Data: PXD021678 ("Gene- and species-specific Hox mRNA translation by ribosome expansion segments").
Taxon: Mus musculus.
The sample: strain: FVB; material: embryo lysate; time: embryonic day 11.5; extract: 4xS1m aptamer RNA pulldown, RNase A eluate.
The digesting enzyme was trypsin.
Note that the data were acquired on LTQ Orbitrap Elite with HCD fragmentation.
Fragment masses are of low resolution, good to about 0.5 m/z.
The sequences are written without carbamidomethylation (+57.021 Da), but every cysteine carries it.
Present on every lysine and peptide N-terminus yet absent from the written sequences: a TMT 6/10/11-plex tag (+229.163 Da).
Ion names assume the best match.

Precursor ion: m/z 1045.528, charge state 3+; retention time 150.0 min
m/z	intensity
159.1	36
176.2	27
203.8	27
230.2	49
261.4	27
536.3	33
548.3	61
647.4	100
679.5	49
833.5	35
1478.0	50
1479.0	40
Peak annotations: 159.1 -> W immonium | 548.3 -> b3 | 647.4 -> b4 | 679.5 -> y3 | 833.5 -> b5 | 1478.0 -> y11 | 1479.0 -> y11 13C
Peptide matches: {"CSAVWSEDGCIYPATITSIDFKR": 0.60, "none of these": 0.40}
Precursor neutral mass: 3133.562 Da